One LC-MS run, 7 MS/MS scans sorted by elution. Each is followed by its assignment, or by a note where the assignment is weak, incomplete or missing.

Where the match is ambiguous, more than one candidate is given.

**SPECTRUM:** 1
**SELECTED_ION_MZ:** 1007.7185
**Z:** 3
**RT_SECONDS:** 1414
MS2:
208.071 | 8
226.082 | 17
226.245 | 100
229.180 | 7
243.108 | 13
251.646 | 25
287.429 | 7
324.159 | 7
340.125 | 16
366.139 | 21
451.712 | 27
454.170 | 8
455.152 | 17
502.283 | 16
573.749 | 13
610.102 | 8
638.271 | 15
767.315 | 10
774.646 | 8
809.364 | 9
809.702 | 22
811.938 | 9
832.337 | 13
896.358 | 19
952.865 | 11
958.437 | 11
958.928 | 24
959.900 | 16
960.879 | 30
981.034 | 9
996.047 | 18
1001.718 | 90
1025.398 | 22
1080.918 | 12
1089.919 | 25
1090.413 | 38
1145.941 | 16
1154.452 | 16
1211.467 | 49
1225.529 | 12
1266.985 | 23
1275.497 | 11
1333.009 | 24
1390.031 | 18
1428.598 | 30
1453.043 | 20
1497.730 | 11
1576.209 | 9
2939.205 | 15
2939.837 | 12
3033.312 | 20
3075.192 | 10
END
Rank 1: QNNDQNEEEEEEEEEEDGNNN[Deamidated]GNRR
Match confidence: 90%
Could also be: none close
Monoisotopic mass: 3020.1372 Da
Peak identities: {"y4": 502.283, "y4^2": 251.646, "y8^2": 451.712, "y10^2 +ED": 573.749, "y11^2 +E": 638.271, "y13^2 +EE": 767.315, "y15^2 +EE": 896.358, "y16^2 +E": 960.879, "y17^2 +E": 1025.398, "y18^2 +E": 1089.919, "y19^2 +E": 1154.452, "y20^2 +N": 1211.467, "y21^2 +Q": 1275.497, "y22^2 +D": 1333.009, "y23^2 +N": 1390.031, "b2 +QN": 243.108, "y18-18^2": 1080.918, "y19-17^2": 1145.941, "y21-17^2": 1266.985, "b2-17": 226.082, "b3-17": 340.125, "b4-18": 454.170, "b4-17": 455.152, "precursor-18^3": 1001.718, "y18^2 M+1": 1090.413}

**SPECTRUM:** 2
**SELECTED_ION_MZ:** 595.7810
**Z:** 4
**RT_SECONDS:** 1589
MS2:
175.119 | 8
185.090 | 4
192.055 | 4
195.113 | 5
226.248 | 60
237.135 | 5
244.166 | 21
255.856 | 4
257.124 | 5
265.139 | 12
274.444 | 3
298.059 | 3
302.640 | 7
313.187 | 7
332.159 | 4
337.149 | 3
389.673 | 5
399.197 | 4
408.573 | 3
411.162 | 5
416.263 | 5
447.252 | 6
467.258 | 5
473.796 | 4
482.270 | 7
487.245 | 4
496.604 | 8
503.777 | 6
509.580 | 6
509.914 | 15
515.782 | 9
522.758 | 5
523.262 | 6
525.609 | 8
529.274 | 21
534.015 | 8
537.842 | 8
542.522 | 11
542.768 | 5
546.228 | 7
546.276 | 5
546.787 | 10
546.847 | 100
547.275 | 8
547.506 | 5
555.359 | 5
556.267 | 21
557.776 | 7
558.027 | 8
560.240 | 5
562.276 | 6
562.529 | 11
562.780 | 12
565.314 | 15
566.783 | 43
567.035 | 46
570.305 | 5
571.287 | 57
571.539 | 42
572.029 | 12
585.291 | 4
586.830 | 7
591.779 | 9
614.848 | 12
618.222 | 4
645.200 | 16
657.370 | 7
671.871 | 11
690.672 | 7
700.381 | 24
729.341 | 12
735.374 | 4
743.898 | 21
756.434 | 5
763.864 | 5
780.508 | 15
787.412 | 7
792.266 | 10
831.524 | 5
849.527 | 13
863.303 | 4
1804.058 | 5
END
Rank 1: PPPS[Phospho]SSSSSSGNVVHHVKPAGER
Match confidence: 25%
Could also be: PPPSS[Phospho]SSSSSGNVVHHVKPAGER (prob. 25%); PPPSSS[Phospho]SSSSGNVVHHVKPAGER (prob. 20%); PPPSSSS[Phospho]SSSGNVVHHVKPAGER (prob. 15%)
Positional isomers that this scan does not fully resolve.
Peak identities (best match): {"y1 +R": 175.119, "y5": 529.274, "y5^2": 265.139, "y6 +K": 657.370, "y7 +V": 756.434, "y8^2 +H": 447.252, "y9^2 +H": 515.782, "y10^2 +V": 565.314, "y11^2 +V": 614.848, "y12^2 +N": 671.871, "y13^2 +G": 700.381, "y13^3": 467.258, "y14^2 +S": 743.898, "y15^2 +S": 787.412, "y21^3": 729.341, "b2 +PP": 195.113, "precursor-98^4": 571.287, "int NVV": 313.187, "precursor-98^4 M+1": 571.539}

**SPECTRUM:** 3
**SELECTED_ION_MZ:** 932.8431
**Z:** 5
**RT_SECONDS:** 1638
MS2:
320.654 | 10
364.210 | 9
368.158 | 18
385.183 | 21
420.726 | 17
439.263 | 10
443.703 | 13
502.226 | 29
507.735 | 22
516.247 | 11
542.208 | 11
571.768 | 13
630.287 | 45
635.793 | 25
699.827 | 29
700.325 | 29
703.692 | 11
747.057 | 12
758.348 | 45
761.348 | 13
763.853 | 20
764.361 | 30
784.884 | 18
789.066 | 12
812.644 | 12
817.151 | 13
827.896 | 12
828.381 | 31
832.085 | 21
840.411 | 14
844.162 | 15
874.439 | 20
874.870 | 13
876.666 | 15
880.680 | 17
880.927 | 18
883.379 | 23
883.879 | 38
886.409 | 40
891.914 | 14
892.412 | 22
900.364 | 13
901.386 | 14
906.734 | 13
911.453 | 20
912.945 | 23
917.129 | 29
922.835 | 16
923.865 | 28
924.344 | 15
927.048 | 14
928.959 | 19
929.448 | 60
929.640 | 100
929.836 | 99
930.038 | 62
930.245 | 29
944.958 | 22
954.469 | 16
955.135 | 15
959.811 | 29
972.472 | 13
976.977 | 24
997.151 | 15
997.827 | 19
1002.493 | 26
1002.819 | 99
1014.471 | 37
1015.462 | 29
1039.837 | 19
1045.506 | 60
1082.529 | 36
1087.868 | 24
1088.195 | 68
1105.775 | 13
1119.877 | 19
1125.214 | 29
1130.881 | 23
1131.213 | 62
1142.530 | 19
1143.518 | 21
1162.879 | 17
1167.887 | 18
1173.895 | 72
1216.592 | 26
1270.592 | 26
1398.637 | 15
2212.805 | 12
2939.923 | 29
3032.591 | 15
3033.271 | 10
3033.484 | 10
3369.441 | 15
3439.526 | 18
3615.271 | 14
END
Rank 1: RSEEQQQQQQQQQQQQQQQQRPPPSSTSSSVADNNRPPSR isolated at M+1
Match confidence: 25%
Could also be: RSEEQQQQQQQQQQQ[Deamidated]QQQQQRPPPSSTSSSVADNNRPPSR (prob. 10%); RSEEQQQQQQQQQQQQ[Deamidated]QQQQRPPPSSTSSSVADNNRPPSR (prob. 5%); RSEEQQQQQQQQQQQQQQQQ[Deamidated]RPPPSSTSSSVADNNRPPSR (prob. 5%); anything else (prob. 55%)
Peak identities (best match): {"y7^2": 420.726, "y19^2": 976.977, "y20^3 +R": 703.692, "y22^3 +QQ": 789.066, "y24^3 +QQ": 874.439, "y25^3 +Q": 917.129, "y26^3 +Q": 959.811, "y27^3 +Q": 1002.493, "y29^3 +QQ": 1087.868, "b4": 502.226, "b5 +Q": 630.287, "b6 +Q": 758.348, "b7 +Q": 886.409, "b7^2": 443.703, "b8 +Q": 1014.471, "b8^2": 507.735, "b9 +Q": 1142.530, "b9^2": 571.768, "b10 +Q": 1270.592, "b10^2": 635.793, "b11 +Q": 1398.637, "b11^2": 699.827, "b12^2 +Q": 763.853, "b13^2 +Q": 827.896, "b14^2 +Q": 891.914, "int QQQ": 385.183, "b11^2 M+1": 700.325, "b12^2 M+1": 764.361, "b14^2 M+1": 892.412, "y27^3 M+1": 1002.819, "y29^3 M+1": 1088.195}

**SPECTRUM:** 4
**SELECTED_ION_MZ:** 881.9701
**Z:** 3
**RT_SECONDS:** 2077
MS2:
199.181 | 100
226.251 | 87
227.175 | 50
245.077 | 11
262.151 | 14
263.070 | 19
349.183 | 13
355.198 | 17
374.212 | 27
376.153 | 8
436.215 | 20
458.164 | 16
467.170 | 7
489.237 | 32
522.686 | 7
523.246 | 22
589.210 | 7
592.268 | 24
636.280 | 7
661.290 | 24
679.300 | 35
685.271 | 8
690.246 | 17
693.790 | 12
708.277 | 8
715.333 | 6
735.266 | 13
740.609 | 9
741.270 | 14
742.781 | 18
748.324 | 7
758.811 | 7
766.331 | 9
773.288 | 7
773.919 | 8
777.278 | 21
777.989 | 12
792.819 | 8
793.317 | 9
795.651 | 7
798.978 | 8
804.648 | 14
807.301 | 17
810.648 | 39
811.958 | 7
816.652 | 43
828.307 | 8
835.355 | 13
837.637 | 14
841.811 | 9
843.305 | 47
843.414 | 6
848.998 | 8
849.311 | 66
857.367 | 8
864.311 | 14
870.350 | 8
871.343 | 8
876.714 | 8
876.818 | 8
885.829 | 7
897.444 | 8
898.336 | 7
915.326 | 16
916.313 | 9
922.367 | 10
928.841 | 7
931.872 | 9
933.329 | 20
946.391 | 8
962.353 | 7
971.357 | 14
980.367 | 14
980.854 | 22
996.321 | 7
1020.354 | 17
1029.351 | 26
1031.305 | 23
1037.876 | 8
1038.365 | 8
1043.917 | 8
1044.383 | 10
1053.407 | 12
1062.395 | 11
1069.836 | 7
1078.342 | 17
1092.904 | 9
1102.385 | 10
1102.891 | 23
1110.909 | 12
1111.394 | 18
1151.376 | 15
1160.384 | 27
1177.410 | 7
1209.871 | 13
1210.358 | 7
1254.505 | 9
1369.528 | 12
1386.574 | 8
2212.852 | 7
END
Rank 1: IIM[Oxidation]DPEKS[Phospho]EDDDES[Phospho]SSS[Phospho]SSSSR
Match confidence: 95%
Could also be: none close
Monoisotopic mass: 2642.8857 Da
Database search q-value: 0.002
Peak identities: {"y2 +SR": 262.151, "y3 +S": 349.183, "y4 +S": 436.215, "y5 +S": 523.246, "y6 +S[Phospho]": 690.246, "y7 +S": 777.278, "y8 +S": 864.311, "y9 +S[Phospho]": 1031.305, "y18^2": 1078.342, "b2 +II": 227.175, "b3 +M[Oxidation]": 374.212, "b4 +D": 489.237, "b6 +PE": 715.333, "b10": 1254.505, "b11 +D": 1369.528, "b11^2": 685.271, "b12^2 +D": 742.781, "b13^2 +E": 807.301, "y6-98": 592.268, "y7-98": 679.300, "y8-98": 766.331, "y9-98": 933.329, "y9-98^2": 467.170, "y11-98": 1177.410, "y11-98^2": 589.210, "y18-98^2": 1029.351, "y18-17^2": 1069.836, "y20-98^2": 1160.384, "b11-98^2": 636.280, "b12-98": 1386.574, "b12-98^2": 693.790, "b14-98^2": 841.811, "b16-98^2": 928.841, "a2": 199.181, "precursor-98^3": 849.311, "int ED": 245.077, "int M[Oxidation]D": 263.070, "int PEK": 355.198, "int IM[Oxidation]D": 376.153}

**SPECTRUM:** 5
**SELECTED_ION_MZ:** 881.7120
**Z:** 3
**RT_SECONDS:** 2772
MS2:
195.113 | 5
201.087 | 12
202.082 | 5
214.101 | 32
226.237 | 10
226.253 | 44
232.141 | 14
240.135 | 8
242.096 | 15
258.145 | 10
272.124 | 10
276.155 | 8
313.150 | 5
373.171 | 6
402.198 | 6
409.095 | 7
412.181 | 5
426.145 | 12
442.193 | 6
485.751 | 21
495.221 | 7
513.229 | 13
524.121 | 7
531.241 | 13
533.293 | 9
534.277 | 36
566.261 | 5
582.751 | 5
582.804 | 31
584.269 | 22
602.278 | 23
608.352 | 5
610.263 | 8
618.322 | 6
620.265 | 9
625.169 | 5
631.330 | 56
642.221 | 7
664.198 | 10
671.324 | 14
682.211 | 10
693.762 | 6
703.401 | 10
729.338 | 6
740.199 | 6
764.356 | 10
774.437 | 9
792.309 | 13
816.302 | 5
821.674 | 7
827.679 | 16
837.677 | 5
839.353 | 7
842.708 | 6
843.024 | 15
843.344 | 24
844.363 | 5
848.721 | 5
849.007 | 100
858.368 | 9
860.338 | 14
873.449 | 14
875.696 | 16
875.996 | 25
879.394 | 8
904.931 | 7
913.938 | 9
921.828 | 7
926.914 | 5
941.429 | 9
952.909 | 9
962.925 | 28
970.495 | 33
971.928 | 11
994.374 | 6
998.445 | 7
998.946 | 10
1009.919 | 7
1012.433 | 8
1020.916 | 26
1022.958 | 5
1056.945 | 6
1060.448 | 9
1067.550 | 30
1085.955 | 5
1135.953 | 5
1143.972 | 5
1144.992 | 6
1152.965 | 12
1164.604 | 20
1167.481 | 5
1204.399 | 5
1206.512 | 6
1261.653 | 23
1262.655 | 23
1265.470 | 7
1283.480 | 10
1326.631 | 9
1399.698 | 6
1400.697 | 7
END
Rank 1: AEATSAAPSSS[Phospho]S[Phospho]SSPPPPPSASGPTTR isolated at M+1
Match confidence: 10%
Could also be: AEATSAAPSS[Phospho]S[Phospho]SSSPPPPPSASGPTTR isolated at M+1 (prob. 10%); AEATSAAPSS[Phospho]SS[Phospho]SSPPPPPSASGPTTR isolated at M+1 (prob. 10%); AEATSAAPSSS[Phospho]SSS[Phospho]PPPPPSASGPTTR isolated at M+1 (prob. 5%); anything else (prob. 65%)
Positional isomers that this scan does not fully resolve.
Peak identities (best match): {"y6": 618.322, "y9 +PSA": 873.449, "y10 +P": 970.495, "y10^2": 485.751, "y11 +P": 1067.550, "y11^2": 534.277, "y12 +P": 1164.604, "y12^2": 582.804, "y13 +P": 1261.653, "y13^2": 631.330, "y20^2": 1020.916, "b2 +AE": 201.087, "b3 +A": 272.124, "b4 +T": 373.171, "b6 +SA": 531.241, "b7 +A": 602.278, "y20-98^2": 971.928, "b5-18": 442.193, "b6-18": 513.229, "b7-18": 584.269, "b14-98": 1283.480, "precursor-98^3": 848.721, "precursor-17^3": 875.696, "int AAP": 240.135, "int ASGP": 313.150, "y13 M+1": 1262.655}

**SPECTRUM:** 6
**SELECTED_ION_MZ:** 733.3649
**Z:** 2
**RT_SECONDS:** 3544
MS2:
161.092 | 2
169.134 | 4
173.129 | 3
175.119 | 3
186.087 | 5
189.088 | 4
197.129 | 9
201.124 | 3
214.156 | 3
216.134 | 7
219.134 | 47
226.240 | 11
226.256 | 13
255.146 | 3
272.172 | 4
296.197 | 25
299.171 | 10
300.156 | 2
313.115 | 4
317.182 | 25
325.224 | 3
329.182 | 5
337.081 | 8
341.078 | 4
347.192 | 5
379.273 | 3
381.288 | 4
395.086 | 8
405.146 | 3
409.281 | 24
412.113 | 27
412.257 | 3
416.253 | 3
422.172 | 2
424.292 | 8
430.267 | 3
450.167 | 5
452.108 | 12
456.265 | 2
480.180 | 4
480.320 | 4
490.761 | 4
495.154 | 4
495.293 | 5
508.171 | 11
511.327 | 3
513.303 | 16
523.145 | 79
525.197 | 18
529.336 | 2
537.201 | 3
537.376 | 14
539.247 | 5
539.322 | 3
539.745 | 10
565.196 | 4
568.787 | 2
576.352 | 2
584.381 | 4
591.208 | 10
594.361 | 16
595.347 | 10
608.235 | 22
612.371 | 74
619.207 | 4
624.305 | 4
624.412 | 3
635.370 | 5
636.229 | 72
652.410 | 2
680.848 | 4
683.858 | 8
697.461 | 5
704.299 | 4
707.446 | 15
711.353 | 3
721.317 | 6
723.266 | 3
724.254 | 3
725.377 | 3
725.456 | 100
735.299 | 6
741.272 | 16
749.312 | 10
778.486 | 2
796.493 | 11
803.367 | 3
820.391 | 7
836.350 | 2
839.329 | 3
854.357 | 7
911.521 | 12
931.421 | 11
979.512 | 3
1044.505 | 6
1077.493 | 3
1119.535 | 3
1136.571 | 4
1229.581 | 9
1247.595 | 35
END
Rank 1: TSKPVVIADC[Trioxidation]GQIS
Match confidence: 90%
Could also be: none close
Monoisotopic mass: 1464.7130 Da
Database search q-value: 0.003
Peak identities: {"y2 +IS": 219.134, "y3 +Q": 347.192, "y7": 741.272, "y8 +I": 854.357, "b2 +TS": 189.088, "b3 +K": 317.182, "b5 +PV": 513.303, "b6 +V": 612.371, "b7 +I": 725.456, "b8 +A": 796.493, "b9 +D": 911.521, "b9^2": 456.265, "b11 +C[Trioxidation]G": 1119.535, "b12 +Q": 1247.595, "b12^2": 624.305, "b13^2 +I": 680.848, "y2-18": 201.124, "y3-18": 329.182, "y5-18": 537.201, "y7-18": 723.266, "y8-18": 836.350, "b3-18": 299.171, "b3-17": 300.156, "b5-18": 495.293, "b6-18": 594.361, "b6-17": 595.347, "b7-18": 707.446, "b8-18": 778.486, "b10-18": 1044.505, "b12-18": 1229.581, "a2": 161.092, "a7": 697.461, "int PV-28": 169.134, "int GQ": 186.087, "int PV": 197.129, "int SK": 216.134, "int PVV": 296.197, "int KPV": 325.224, "int C[Trioxidation]GQ": 337.081, "int ADC[Trioxidation]G": 395.086, "int PVVI": 409.281, "int SKPV": 412.257, "int KPVV": 424.292, "int C[Trioxidation]GQI": 450.167, "int DC[Trioxidation]GQ": 452.108, "int PVVIA": 480.320}

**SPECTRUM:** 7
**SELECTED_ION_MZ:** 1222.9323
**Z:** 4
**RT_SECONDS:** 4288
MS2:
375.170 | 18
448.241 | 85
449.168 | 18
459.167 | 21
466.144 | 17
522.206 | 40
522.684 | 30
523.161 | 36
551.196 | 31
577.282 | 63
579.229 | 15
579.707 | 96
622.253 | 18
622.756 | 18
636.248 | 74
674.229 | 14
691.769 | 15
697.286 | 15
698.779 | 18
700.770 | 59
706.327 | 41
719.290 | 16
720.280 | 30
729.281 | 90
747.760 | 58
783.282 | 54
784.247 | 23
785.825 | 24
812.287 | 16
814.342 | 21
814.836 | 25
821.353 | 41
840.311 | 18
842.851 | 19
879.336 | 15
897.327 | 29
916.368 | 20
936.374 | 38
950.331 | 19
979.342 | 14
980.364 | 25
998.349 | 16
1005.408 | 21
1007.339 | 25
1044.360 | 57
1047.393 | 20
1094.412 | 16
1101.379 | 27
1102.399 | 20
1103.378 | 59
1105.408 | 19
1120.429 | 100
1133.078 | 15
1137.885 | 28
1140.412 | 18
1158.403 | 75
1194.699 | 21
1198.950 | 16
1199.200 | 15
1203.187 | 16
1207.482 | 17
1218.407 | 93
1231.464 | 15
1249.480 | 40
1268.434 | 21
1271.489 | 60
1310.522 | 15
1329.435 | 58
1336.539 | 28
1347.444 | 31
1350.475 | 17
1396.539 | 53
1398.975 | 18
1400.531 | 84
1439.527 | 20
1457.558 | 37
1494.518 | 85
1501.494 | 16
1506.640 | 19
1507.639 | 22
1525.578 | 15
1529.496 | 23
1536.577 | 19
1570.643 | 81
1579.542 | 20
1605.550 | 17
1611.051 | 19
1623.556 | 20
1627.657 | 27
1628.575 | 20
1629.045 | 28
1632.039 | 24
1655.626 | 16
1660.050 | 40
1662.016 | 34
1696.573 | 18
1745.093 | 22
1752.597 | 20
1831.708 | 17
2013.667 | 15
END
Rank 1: unknown

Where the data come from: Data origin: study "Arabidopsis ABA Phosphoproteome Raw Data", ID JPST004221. The sample under study is from Arabidopsis thaliana. The sample: strain: Col-0; genotype: wild type; material: root; treatment: abscisic acid (ABA); dose: 50 µM; time: 0 min; extract: phosphopeptide enrichment (HAMMOC). Proteolysis: trypsin. Note that the data were acquired on Q Exactive with HCD fragmentation.